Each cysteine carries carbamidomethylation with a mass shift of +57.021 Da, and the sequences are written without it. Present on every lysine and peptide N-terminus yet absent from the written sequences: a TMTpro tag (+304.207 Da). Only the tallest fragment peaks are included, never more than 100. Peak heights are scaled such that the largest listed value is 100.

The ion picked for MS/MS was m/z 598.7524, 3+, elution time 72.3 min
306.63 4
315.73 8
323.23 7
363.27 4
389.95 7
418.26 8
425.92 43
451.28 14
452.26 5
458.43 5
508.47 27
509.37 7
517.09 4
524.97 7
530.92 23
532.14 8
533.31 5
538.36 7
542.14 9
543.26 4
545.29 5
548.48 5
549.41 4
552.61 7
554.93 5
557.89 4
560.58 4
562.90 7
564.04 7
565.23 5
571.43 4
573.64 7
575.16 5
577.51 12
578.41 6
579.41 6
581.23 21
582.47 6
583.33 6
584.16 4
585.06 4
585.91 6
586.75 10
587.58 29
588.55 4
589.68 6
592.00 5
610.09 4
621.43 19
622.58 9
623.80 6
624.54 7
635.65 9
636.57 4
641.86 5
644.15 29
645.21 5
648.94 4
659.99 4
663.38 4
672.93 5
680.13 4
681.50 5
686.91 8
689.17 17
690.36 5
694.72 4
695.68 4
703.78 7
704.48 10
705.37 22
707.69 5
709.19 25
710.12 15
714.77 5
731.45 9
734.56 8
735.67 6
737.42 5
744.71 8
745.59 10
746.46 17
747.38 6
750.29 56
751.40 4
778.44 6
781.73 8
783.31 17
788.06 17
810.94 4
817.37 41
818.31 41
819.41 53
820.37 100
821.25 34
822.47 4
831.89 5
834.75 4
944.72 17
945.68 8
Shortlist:
1. LKPLILGK, probable
Chemical formula: C67[13C]21H155N13[15N]6O18
Theoretical neutral mass: 1793.2324 Da
Precursor mass error: +1.6 ppm
Backbone bonds with an ion: 6 of 7
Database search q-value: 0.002
Source protein: Phospholipid-transporting ATPase ABCA7 (ABCA7, Q8IZY2)
Order not shown by the fragments: P3-L4
Annotated peaks: 418.26 -> b1 | 425.92 -> b2²⁺ | 451.28 -> y1 | 452.26 -> y1 M+1 | 508.47 -> y2 | 509.37 -> y2 M+1 | 530.92 -> b4²⁺ | 587.58 -> b5²⁺ | 621.43 -> y3 | 622.58 -> y3 M+1 | 644.15 -> b6²⁺ | 689.17 -> y7²⁺ | 734.56 -> y4 | 944.72 -> y6 | 945.68 -> y6 M+1

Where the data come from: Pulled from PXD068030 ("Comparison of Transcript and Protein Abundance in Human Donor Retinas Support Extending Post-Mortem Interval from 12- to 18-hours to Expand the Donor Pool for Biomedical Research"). The material is from Homo sapiens. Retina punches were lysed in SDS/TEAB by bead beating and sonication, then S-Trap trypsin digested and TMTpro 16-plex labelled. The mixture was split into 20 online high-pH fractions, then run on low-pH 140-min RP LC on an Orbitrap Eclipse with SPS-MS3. Experimental condition: material: retina (macular punch inferior to fovea); mixed in multiplex: post-mortem interval 12 h and 18 h, 7 donors; fraction: high pH fraction 50% acetonitrile. The sample was digested using trypsin. Acquired on Orbitrap Eclipse with CID. Low-resolution MS/MS; allow 0.5 m/z on fragment masses.